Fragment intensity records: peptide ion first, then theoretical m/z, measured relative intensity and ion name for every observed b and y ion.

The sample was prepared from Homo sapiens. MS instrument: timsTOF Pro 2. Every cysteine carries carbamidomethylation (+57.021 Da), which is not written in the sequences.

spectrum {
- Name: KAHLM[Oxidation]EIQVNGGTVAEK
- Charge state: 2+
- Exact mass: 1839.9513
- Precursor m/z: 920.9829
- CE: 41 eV
446.261[100] y4
450.282[54] b4
547.309[93] y5
661.352[34] y7
775.394[72] y8
1115.605[61] y11
1237.636[73] b11
}

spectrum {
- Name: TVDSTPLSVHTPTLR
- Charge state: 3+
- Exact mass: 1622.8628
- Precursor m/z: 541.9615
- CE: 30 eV
512.301[100] y9 2+
560.827[76] y10 2+
587.351[61] y5
611.351[48] y11 2+
712.381[100] y13 2+
714.367[57] b7
724.410[61] y6
725.383[7] b14 2+
900.467[40] b9
910.510[26] y8
1120.647[39] y10
}

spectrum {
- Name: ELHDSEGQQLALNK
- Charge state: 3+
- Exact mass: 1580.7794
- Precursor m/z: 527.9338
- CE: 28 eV
261.156[73] y2
374.240[46] y3
445.277[100] y4
448.691[86] b8 2+
495.220[50] b4
512.720[89] b9 2+
558.361[96] y5
582.252[77] b5
661.323[45] b12 2+
686.420[66] y6
711.294[66] b6
768.316[44] b7
896.374[51] b8
1024.433[32] b9
}

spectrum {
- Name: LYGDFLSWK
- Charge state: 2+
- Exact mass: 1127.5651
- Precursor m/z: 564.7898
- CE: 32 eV
277.155[100] b2
333.192[59] y2
420.224[27] y3
449.203[22] b4
533.308[58] y4
680.377[49] y5
795.404[49] y6
796.388[39] b7
852.425[87] y7
1015.488[31] y8
}

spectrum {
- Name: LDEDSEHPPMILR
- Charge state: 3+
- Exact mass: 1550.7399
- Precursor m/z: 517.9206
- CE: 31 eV
229.118[9] b2
288.203[9] y2
315.194[12] y5 2+
363.720[23] y6 2+
401.287[8] y3
432.250[19] y7 2+
473.188[16] b4
532.328[17] y4
540.287[14] y9 2+
597.800[17] y10 2+
629.380[19] y5
662.322[18] y11 2+
719.835[40] y12 2+
726.433[100] y6
863.492[9] y7
992.535[13] y8
1079.567[3] y9
}

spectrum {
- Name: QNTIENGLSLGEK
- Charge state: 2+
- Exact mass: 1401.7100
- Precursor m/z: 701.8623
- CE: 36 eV
276.155[33] y2
333.177[76] y3
344.156[50] b3
446.261[54] y4
457.241[33] b4
533.293[57] y5
646.377[39] y6
700.326[22] b6
703.398[100] y7
757.348[40] b7
817.441[20] y8
870.432[30] b8
946.484[38] y9
1059.568[3] y10
1160.616[28] y11
}

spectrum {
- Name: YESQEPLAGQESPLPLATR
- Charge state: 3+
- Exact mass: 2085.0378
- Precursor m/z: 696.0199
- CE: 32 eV
293.113[45] b2
347.204[42] y3
384.242[94] y7 2+
427.758[64] y8 2+
460.288[39] y4
508.204[45] b4
557.341[60] y5
584.820[30] y11 2+
620.338[50] y12 2+
637.246[21] b5
670.425[32] y6
734.299[43] b6
767.477[100] y7
847.383[30] b7
854.509[92] y8
918.420[40] b8
975.442[33] b9
983.552[23] y9
1168.632[29] y11
1239.669[50] y12
1319.575[36] b12
}

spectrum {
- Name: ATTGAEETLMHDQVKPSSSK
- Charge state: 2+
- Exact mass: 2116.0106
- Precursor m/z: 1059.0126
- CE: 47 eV
321.177[79] y3
505.262[100] y5
633.357[95] y6
660.284[71] b7
860.484[20] y8
}

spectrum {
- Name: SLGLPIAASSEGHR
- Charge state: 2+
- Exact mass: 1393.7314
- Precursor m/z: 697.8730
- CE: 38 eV
258.145[27] b3
369.199[27] y3
371.229[48] b4
468.282[34] b5
498.242[31] y4
581.366[32] b6
585.274[32] y5
652.403[21] b7
672.306[19] y6
743.343[34] y7
814.380[100] y8
927.464[27] y9
1024.517[71] y10
1026.547[20] b11
1194.623[14] y12
}

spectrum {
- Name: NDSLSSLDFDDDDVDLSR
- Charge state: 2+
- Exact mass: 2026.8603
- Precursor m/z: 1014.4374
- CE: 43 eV
230.077[100] b2
317.109[63] b3
375.235[37] y3
430.193[49] b4
517.225[65] b5
604.257[46] b6
704.357[32] y6
717.341[59] b7
819.384[55] y7
832.368[46] b8
979.437[54] b9
1049.438[51] y9
1311.534[54] y11
}

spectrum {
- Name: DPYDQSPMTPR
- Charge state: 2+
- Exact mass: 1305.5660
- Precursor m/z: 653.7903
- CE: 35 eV
272.172[50] y2
373.219[43] y3
376.150[37] b3
491.177[74] b4
504.260[25] y4
601.313[100] y5
619.236[59] b5
688.345[80] y6
706.268[34] b6
803.321[48] b7
816.403[34] y7
931.430[57] y8
1035.409[22] b9
1094.494[17] y9
}

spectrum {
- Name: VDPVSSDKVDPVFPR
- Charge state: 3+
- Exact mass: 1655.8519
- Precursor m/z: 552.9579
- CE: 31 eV
414.709[58] b8 2+
415.232[61] y7 2+
518.309[30] y4
570.283[54] b11 2+
580.309[68] y10 2+
615.361[90] y5
623.825[100] y11 2+
673.359[89] y12 2+
721.886[87] y13 2+
730.388[49] y6
779.399[42] y14 2+
828.410[22] b8
829.457[24] y7
957.552[35] y8
1072.579[35] y9
}

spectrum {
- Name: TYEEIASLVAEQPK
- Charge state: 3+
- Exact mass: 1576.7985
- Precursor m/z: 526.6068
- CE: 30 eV
244.166[40] y2
265.118[19] b2
372.224[16] y3
394.161[19] b3
501.267[16] y4
523.203[20] b4
572.304[100] y5
636.288[23] b5
671.372[35] y6
707.325[33] b6
784.456[18] y7
871.488[17] y8
942.525[24] y9
}

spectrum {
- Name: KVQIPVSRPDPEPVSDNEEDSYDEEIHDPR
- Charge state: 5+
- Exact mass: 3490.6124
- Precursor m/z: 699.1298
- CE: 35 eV
272.172[97] y2
356.229[34] b3
454.787[45] b8 2+
469.313[60] b4
524.258[47] y4
560.827[100] b10 2+
587.262[39] y9 2+
609.354[53] b11 2+
630.778[38] y10 2+
637.342[53] y5
673.875[95] b12 2+
688.292[64] y11 2+
722.401[44] b13 2+
752.466[27] b7
766.384[36] y6
771.936[66] b14 2+
815.452[38] b15 2+
872.965[55] b16 2+
895.427[27] y7
929.987[57] b17 2+
931.869[48] y15 2+
975.385[51] y16 2+
1010.454[18] y8
1120.647[22] b10
1260.549[26] y10
}